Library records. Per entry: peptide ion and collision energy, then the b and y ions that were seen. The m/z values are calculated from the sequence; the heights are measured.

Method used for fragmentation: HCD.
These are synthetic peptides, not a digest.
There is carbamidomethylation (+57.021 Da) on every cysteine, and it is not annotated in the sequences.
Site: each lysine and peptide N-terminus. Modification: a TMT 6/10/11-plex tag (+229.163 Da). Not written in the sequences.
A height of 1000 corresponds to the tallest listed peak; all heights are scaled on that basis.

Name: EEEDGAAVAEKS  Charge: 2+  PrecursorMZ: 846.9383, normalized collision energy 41
(359.213,640) = b1; (463.308,570) = y2; (488.255,480) = b2; (592.350,300) = y3; (617.298,340) = b3; (663.387,480) = y4;
(732.325,1000) = b4; (762.456,170) = y5; (789.346,440) = b5; (794.417,80) = b11 2+; (833.493,150) = y6; (860.383,760) = b6;
(931.421,810) = b7; (961.552,270) = y8; (1030.489,400) = b8; (1101.526,200) = b9; (1230.569,80) = b10

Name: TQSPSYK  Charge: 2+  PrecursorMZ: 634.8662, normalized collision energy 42
(331.218,480) = b1; (376.276,590) = y1; (459.276,590) = b2; (539.339,280) = y2; (546.308,600) = b3; (626.371,300) = y3;
(723.424,1000) = y4; (730.393,150) = b5; (810.456,340) = y5; (893.457,110) = b6; (938.514,170) = y6

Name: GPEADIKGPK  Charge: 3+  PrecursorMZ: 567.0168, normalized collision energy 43
(287.192,650) = b1; (376.276,410) = y1; (384.244,40) = b2; (444.308,200) = y4 2+; (473.328,500) = y2; (500.850,940) = y5 2+;
(513.287,390) = b3; (530.350,940) = y3; (558.363,100) = y6 2+; (584.324,170) = b4; (585.350,170) = b7 2+; (593.882,130) = y7 2+;
(613.861,70) = b8 2+; (662.387,10) = b9 2+; (699.351,1000) = b5; (706.929,140) = y9 2+; (812.435,160) = b6; (887.608,80) = y4;
(1000.692,30) = y5; (1115.719,30) = y6

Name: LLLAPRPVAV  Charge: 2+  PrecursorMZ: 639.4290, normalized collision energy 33
(118.086,30) = y1; (189.123,110) = y2; (343.254,900) = b1; (385.245,230) = y4; (447.310,960) = b6 2+; (456.338,620) = b2;
(495.837,30) = b7 2+; (545.371,170) = b8 2+; (569.422,540) = b3; (580.889,340) = b9 2+; (638.398,470) = y6; (640.460,1000) = b4;
(709.436,460) = y7; (822.520,550) = y8; (893.613,60) = b6; (935.604,740) = y9

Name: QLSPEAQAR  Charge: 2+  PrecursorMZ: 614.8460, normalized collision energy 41
(175.119,770) = y1; (246.156,140) = y2; (358.229,990) = b1; (374.215,40) = y3; (445.252,770) = y4; (471.313,570) = b2;
(558.345,1000) = b3; (574.294,40) = y5; (671.347,440) = y6; (758.379,470) = y7; (784.440,620) = b5; (855.477,370) = b6;
(871.463,660) = y8; (983.536,150) = b7

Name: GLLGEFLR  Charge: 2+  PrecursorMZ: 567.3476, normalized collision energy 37
(175.119,690) = y1; (287.192,140) = b1; (288.203,60) = y2; (400.276,210) = b2; (435.271,290) = y3; (513.360,200) = b3;
(564.314,10) = y4; (570.381,210) = b4; (621.336,120) = y5; (699.424,1000) = b5; (734.420,140) = y6; (846.492,620) = b6;
(847.504,260) = y7; (959.576,220) = b7

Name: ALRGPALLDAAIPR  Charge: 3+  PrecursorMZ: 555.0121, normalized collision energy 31
(175.119,110) = y1; (272.172,130) = y2; (285.700,170) = b3 2+; (301.207,20) = b1; (314.211,80) = b4 2+; (385.256,40) = y3;
(398.256,50) = b6 2+; (414.291,20) = b2; (454.798,80) = b7 2+; (456.293,70) = y4; (511.340,90) = b8 2+; (527.330,600) = y5;
(568.853,1000) = b9 2+; (570.393,10) = b3; (604.372,180) = b10 2+; (639.890,520) = b11 2+; (642.357,240) = y6; (696.432,310) = b12 2+;
(744.959,20) = b13 2+; (755.441,230) = y7; (868.525,60) = y8; (908.588,20) = b7; (939.562,20) = y9; (1036.615,40) = y10;
(1093.636,60) = y11; (1278.773,40) = b11

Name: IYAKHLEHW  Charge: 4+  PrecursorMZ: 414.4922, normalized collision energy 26
(205.097,190) = y1; (342.156,100) = y2; (343.254,100) = b1; (357.895,130) = b5 3+; (360.205,30) = y6 3+; (361.174,150) = y5 2+;
(395.590,40) = b6 3+; (438.604,260) = b7 3+; (467.810,810) = b4 2+; (471.199,50) = y3; (484.291,630) = b8 3+; (506.318,210) = b2;
(536.339,500) = b5 2+; (539.803,40) = y6 2+; (575.322,30) = y7 2+; (577.355,30) = b3; (584.283,180) = y4; (592.881,290) = b6 2+;
(657.403,1000) = b7 2+; (721.342,70) = y5

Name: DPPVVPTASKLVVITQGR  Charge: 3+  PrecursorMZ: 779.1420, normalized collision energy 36
(175.119,170) = y1; (232.140,20) = y2; (345.197,1000) = b1; (360.199,20) = y3; (442.250,80) = b2; (461.247,60) = y4;
(539.303,20) = b3; (574.331,60) = y5; (621.908,20) = y9 2+; (638.371,190) = b4; (665.424,60) = y10 2+; (673.399,100) = y6;
(700.943,50) = y11 2+; (725.937,90) = b10 2+; (737.440,220) = b5; (751.467,40) = y12 2+; (772.468,90) = y7; (782.479,80) = b11 2+;
(799.993,530) = y13 2+; (832.013,100) = b12 2+; (849.527,140) = y14 2+; (881.548,110) = b13 2+; (885.552,80) = y8; (899.062,40) = y15 2+;
(935.540,20) = b7; (938.090,50) = b14 2+; (947.588,170) = y16 2+; (988.613,30) = b15 2+; (996.114,890) = y17 2+; (1006.577,20) = b8;
(1081.153,60) = b17 2+; (1093.609,50) = b9; (1329.842,50) = y10; (1501.926,20) = y12; (1598.979,230) = y13; (1698.047,30) = y14

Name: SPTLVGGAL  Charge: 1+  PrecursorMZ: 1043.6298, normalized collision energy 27
(317.202,240) = b1; (416.250,20) = y5; (515.303,130) = b3; (529.334,10) = y6; (628.387,470) = b4; (727.455,1000) = b5;
(784.477,180) = b6; (841.498,150) = b7; (912.535,300) = b8

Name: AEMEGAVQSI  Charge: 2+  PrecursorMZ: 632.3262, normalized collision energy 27
(132.102,110) = y1; (219.134,340) = y2; (347.193,160) = y3; (690.333,80) = b4; (747.354,210) = b5; (818.392,1000) = b6;
(917.460,750) = b7; (1045.519,320) = b8